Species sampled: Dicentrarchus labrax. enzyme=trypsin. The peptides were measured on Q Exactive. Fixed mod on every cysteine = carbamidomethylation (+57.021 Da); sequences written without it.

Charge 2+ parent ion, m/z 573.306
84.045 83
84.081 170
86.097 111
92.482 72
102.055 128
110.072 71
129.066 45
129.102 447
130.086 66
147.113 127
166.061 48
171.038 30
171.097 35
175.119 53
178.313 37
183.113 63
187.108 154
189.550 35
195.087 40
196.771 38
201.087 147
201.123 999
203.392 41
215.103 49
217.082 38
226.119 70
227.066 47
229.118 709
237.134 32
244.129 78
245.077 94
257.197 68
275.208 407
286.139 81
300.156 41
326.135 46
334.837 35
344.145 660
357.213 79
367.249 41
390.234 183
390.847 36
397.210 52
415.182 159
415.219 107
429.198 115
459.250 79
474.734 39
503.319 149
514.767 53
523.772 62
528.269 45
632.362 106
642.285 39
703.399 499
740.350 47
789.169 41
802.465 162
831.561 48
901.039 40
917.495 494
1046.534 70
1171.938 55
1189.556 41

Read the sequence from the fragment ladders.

The uncharged mass of the precursor at m/z 573.306 (2+) is 1144.597 Da.

y-ion series, C-terminus onward, starting at 19.018 (water plus a proton):
y1 147.113: +128.095 = K
y2 275.208: +128.095 = K
y3 390.234: +115.026 = D
y4 503.319: +113.085 = L/I
y5 632.362: +129.043 = E
y6 703.399: +71.037 = A
y7 802.465: +99.066 = V
y8 917.495: +115.030 = D
y9 1046.534: +129.039 = E
Going from the last y ion to the whole peptide (MH+): 99.07 = V

b series, reading in from the N-terminus, initial value a proton (1.007):
b2 229.118: +228.111 = maybe D + L/I, or E + V, or M + P; order not shown
b3 344.145: +115.027 = D

The matching peptide is VEDVAELDKK; 1144.598 Da is its calculated mass. Telling L from I takes more than these masses.

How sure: almost certain
Explained peaks:
| m/z | ion |
|---|---|
| 147.11 | y1 |
| 275.21 | y2 |
| 390.23 | y3 |
| 503.32 | y4 |
| 632.36 | y5 |
| 703.40 | y6 |
| 802.47 | y7 |
| 917.50 | y8 |
| 459.25 | y8++ |
| 1046.53 | y9 |
| 523.77 | y9++ |
| 229.12 | b2 |
| 344.15 | b3 |
| 129.10 | y1-H2O |
| 130.09 | y1-NH3 |
| 257.20 | y2-H2O |
| 514.77 | y9-H2O++ |
| 326.14 | b3-H2O |
| 201.12 | a2 |
| 187.11 | int DV-CO |
| 201.09 | int AE |
| 215.10 | int DV |
| 217.08 | int ED-CO |
| 227.07 | int ED-H2O |
| 244.13 | int DK |
| 245.08 | int ED |
| 286.14 | int DVA |
| 300.16 | int VAE |
| 357.21 | int LDK |
| 415.18 | int EDVA |
| 429.20 | int AELD |
| 84.05 | imm E-H2O |
| 84.08 | imm K-NH3 |
| 86.10 | imm L/I |
| 102.06 | imm E |